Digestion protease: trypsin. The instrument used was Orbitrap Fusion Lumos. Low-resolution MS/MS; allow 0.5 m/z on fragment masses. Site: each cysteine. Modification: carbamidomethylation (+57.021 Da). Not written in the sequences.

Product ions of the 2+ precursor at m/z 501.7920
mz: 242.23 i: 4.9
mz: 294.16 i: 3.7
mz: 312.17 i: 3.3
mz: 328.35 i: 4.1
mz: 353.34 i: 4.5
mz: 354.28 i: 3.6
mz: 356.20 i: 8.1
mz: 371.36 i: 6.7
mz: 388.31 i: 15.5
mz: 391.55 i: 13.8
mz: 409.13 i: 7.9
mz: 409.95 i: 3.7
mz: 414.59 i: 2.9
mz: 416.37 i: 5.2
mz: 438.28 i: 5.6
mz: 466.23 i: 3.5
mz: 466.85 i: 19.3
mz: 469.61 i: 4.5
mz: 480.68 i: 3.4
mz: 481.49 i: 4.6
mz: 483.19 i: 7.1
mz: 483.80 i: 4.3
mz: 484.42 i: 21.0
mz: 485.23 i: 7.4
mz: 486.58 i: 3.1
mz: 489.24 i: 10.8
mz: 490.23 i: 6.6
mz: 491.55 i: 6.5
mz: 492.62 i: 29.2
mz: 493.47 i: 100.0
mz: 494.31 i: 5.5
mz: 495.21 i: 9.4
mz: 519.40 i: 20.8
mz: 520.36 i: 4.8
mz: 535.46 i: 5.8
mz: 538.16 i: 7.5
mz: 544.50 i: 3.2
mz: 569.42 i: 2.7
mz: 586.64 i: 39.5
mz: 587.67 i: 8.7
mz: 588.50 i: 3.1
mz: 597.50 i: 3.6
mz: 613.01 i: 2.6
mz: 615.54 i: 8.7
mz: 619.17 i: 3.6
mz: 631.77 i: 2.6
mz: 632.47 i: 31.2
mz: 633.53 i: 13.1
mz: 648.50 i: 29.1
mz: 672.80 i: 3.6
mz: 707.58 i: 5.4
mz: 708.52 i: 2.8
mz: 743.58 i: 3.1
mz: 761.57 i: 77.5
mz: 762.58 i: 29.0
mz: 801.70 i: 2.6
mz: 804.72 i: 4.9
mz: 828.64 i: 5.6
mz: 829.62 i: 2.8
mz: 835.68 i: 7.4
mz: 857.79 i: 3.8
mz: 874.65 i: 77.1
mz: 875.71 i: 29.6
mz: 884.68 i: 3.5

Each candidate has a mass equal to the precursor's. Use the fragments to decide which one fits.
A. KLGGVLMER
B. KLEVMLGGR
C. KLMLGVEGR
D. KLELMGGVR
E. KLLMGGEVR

D
Tally of matched b and y ions: 6 for A, 7 for B, 6 for C, 12 for D and 7 for E.

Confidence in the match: almost certain
Explained peaks:
m/z 388.31: y4
m/z 519.40: y5
m/z 632.47: y6
m/z 761.57: y7
m/z 874.65: y8
m/z 242.23: b2
m/z 484.42: b4
m/z 615.54: b5
m/z 828.64: b8
m/z 743.58: y7-H2O
m/z 353.34: b3-H2O
m/z 597.50: b5-H2O
m/z 485.23: b4 13C
m/z 520.36: y5 13C
m/z 633.53: y6 13C
m/z 762.58: y7 13C
m/z 829.62: b8 13C
m/z 875.71: y8 13C